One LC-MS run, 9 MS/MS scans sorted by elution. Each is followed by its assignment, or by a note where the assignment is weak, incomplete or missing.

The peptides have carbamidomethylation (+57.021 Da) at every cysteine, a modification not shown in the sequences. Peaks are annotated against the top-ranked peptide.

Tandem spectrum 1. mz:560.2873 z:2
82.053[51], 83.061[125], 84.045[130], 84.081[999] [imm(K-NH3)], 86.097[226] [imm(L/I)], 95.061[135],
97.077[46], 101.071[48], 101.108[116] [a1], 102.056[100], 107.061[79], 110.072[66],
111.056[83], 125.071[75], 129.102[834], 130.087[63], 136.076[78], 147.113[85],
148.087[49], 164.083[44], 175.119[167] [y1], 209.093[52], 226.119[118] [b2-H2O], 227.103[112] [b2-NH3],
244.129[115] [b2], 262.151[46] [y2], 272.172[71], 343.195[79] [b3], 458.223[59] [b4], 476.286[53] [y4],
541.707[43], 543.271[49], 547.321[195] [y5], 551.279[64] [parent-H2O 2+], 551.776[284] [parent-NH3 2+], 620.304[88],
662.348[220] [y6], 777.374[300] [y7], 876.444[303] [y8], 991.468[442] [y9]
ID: KDVDDATLSR, 0.99
Modifications: none | Error: +2.9 ppm

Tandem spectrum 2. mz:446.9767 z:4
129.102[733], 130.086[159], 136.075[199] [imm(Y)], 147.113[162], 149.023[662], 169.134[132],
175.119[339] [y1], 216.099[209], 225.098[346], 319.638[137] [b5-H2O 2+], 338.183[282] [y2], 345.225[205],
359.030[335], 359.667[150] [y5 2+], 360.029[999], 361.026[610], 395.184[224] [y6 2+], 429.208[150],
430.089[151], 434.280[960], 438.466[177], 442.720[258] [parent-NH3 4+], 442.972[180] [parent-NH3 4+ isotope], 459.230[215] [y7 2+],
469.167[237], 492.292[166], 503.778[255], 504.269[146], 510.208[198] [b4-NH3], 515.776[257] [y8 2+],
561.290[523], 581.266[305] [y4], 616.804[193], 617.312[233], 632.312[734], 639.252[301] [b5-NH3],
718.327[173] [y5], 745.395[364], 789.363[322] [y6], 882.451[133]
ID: QFHNEVLKAHNEYR, 0.99
Modifications: none | Error: +1.3 ppm | From protein: Golgi-associated plant pathogenesis-related protein 1 (GLIPR2, Q9H4G4)

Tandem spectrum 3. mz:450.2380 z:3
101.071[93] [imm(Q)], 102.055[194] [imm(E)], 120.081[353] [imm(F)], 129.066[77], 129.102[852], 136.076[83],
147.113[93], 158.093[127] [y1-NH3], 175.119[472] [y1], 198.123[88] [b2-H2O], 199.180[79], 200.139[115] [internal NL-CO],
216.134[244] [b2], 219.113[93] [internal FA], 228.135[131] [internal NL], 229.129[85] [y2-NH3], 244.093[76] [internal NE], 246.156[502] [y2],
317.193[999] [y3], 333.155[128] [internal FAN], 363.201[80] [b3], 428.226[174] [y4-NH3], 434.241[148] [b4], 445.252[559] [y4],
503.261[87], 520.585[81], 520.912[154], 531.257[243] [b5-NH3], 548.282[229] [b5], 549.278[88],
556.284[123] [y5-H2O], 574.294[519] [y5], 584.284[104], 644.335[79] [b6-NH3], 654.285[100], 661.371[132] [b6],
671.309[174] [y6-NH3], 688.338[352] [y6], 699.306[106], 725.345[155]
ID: SKFANLNEQAAR, 0.98
Modifications: none | Error: +2.0 ppm

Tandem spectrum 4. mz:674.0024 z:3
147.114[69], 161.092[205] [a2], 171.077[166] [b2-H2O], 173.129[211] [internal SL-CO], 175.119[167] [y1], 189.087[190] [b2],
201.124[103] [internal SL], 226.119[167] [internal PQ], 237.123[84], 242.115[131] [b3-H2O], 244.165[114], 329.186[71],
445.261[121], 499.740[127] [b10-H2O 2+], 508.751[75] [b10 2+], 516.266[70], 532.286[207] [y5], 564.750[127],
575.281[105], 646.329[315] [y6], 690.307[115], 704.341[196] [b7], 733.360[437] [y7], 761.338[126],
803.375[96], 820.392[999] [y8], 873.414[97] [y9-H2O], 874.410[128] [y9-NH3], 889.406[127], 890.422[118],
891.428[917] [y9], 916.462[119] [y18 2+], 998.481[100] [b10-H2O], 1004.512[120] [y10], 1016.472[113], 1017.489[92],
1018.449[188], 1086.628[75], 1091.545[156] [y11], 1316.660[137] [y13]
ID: TSANMKAPQSLASSNSAQAR, 0.99
Modifications: none | Error: +2.5 ppm

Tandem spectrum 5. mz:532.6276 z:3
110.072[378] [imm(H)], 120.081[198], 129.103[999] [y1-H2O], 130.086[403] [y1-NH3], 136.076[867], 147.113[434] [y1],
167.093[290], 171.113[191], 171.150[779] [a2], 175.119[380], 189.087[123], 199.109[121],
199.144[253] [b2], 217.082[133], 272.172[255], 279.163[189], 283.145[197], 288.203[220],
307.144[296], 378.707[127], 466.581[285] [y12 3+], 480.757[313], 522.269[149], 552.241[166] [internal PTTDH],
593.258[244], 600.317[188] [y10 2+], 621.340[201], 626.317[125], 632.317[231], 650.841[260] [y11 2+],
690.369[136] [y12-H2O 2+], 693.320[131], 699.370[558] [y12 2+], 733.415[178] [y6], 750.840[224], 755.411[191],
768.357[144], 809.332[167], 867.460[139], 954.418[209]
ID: VVPTTDHIDTEKLK, 0.90
Modifications: none | Error: +2.7 ppm

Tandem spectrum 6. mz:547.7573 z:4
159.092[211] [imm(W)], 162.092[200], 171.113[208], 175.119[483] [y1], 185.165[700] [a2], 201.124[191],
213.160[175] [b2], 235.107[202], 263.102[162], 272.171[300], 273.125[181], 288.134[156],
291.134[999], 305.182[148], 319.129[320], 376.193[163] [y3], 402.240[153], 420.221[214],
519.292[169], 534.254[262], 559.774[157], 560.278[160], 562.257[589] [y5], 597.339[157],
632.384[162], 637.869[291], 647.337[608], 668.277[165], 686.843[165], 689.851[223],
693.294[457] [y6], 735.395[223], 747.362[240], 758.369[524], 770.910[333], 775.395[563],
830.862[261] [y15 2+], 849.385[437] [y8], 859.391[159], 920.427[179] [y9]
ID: LVEWCEAKDHAGVMGESNR, 0.90
Modifications: only the fixed ones | Error: +7.5 ppm

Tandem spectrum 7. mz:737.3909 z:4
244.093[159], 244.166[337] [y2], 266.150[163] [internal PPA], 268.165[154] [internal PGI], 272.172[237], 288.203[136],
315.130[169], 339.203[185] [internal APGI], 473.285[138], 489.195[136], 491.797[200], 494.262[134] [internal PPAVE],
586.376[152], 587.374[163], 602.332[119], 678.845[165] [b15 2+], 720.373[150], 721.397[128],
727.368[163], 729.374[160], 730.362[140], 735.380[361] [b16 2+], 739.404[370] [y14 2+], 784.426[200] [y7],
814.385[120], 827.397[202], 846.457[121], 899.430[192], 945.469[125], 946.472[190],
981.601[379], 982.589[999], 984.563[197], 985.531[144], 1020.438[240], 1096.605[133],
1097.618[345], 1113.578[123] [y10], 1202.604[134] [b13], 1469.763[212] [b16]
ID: GKDAASSTKVDAAPGIPPAVESIQDSPLPK, 0.60

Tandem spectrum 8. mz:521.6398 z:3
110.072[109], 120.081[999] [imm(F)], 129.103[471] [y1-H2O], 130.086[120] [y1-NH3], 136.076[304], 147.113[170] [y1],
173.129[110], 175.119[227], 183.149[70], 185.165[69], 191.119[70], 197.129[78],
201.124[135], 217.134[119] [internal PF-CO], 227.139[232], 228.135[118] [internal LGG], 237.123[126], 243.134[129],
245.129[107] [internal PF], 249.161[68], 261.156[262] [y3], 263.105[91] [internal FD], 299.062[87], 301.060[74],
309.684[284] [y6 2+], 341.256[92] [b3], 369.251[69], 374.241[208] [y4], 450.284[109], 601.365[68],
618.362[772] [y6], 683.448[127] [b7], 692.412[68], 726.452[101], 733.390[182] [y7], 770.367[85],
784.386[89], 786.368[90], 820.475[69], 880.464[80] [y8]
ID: LKVLGTAFDPFLGGK, 0.99
Modifications: none | Error: +6.9 ppm

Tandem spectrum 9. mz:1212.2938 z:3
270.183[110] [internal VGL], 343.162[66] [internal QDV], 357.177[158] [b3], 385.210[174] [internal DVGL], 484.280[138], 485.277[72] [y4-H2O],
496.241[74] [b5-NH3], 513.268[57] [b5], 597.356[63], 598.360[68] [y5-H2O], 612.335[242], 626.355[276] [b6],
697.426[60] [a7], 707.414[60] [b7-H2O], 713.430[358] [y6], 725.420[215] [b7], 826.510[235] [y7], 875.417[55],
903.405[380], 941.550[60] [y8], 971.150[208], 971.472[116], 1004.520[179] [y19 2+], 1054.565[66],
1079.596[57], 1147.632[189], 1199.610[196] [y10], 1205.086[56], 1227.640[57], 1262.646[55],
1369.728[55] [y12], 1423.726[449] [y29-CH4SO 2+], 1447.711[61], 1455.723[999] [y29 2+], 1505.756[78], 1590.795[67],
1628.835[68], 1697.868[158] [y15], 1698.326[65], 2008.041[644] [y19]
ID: IQDVGLVPMGGVM(+15.99)SGAVPAAAAQEAVEEDIPIAKER, 0.55; or IQDVGLVPM(+15.99)GGVMSGAVPAAAAQEAVEEDIPIAKER, 0.35
The doubt is over which residue is modified.
From protein: Large ribosomal subunit protein bL12m (MRPL12, P52815)

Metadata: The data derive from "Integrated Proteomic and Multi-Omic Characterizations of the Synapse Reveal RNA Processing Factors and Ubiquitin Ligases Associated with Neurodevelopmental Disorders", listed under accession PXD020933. Species in the dataset: Homo sapiens and Mus musculus. Digestion protease: trypsin. Recorded with HCD fragmentation (instrument: Q Exactive).